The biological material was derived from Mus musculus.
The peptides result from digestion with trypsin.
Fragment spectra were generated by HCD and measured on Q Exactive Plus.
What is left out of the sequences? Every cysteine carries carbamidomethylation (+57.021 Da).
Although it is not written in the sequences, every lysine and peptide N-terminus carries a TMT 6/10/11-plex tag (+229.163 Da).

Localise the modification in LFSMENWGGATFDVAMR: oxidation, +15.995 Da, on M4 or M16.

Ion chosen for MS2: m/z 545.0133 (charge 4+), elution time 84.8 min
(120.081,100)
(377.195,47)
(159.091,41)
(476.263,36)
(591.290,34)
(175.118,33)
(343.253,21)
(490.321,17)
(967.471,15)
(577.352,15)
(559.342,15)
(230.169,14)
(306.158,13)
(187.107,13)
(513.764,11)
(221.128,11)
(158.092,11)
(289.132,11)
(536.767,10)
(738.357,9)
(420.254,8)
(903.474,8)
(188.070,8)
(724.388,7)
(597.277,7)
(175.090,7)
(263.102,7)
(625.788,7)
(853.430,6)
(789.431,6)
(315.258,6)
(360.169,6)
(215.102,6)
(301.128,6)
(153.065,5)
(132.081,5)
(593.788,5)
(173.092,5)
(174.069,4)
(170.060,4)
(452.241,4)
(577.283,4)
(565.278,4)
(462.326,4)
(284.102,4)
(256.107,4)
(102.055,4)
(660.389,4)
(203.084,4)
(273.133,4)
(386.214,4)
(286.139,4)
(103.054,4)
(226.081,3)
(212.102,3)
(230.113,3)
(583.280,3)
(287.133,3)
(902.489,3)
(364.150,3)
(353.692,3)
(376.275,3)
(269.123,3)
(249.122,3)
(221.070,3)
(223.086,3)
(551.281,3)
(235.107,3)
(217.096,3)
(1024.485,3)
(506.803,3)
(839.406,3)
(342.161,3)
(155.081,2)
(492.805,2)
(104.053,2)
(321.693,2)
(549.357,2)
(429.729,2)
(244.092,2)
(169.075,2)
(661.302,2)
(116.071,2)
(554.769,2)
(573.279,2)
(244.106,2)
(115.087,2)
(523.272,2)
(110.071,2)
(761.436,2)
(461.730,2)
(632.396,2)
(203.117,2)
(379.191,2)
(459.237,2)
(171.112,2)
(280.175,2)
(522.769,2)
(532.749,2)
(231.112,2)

On the basis of y3 at 377.195, y4 at 476.263 and y5 at 591.290, the site that fits is M4, not M16. The modification is located at M4, i.e. LFSM[Oxidation]ENWGGATFDVAMR.

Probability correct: 99%
Annotation: 120.08: imm. F; 377.20: y3; 159.09: imm. W; 476.26: y4; 591.29: y5; 175.12: y1; 343.25: b1; 490.32: b2; 967.47: b6; 577.35: b3; 559.34: b3-H2O; 230.17: intact tag; 306.16: y2; 187.11: int(DV-CO); 221.13: int(TF-CO); 158.09: y1-NH3; 289.13: y2-NH3; 738.36: y6; 903.47: b6-CH4SO; 724.39: b4; 597.28: y11-NH3 2+; 175.09: int(AM-CO); 263.10: int(FD); 853.43: b5; 789.43: b5-CH4SO; 315.26: a1; 360.17: y3-NH3; 215.10: int(DV); 301.13: int(NW); 173.09: int(AT); 462.33: a2; 102.06: imm. E; 660.39: b4-CH4SO; 203.08: int(AM); 273.13: int(NW-CO); 286.14: int(DVA); 226.08: int(EN-H2O); 212.10: int(GAT-H2O); 230.11: int(GAT); 287.13: int(GGAT); 364.15: int(TFD); 249.12: int(TF); 235.11: int(FS); 217.10: int(FS-H2O); 1024.49: y10; 839.41: y7; 155.08: int(AT-H2O); 104.05: imm. M; 549.36: a3; 244.09: int(EN); 573.28: y5-H2O; 244.11: int(WG); 459.24: y4-NH3; 171.11: int(VA); 231.11: int(TF-H2O)